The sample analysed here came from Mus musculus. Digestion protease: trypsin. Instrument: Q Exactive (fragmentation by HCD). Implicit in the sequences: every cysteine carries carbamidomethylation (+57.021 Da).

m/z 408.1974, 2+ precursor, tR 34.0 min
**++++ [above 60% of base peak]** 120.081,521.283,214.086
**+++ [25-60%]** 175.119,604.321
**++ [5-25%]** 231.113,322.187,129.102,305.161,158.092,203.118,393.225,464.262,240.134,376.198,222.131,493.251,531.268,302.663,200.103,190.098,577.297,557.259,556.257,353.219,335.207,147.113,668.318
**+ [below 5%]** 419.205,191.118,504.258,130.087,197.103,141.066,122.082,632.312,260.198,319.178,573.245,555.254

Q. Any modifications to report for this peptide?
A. Yes, this peptide has oxidation on M2.

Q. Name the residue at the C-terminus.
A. Arginine, R.

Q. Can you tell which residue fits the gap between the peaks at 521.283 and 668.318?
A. They sit 147.035 apart, and that matches methionine (M) with oxidation (residue mass 147.035).

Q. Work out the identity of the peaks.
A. 175.12 (y1 +R) | 322.19 (y2 +F) | 393.23 (y3 +A) | 464.26 (y4 +A) | 521.28 (y5 +G) | 668.32 (y6 +M[+15.9949]) | 158.09 (y1-NH3) | 305.16 (y2-NH3) | 376.20 (y3-NH3) | 504.26 (y5-NH3) | 604.32 (y6-CH4SO) | 231.11 (b2-CH4SO) | 200.10 (GAA internal) | 120.08 (immonium F)

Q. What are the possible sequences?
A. FM[+15.9949]GAAFR (prob. 99%)

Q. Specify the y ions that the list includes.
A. y1, y2, y3, y4, y5 and y6.

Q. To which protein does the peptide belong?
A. Alpha-1-acid glycoprotein 1 (Orm1, Q60590), residues 46 to 52.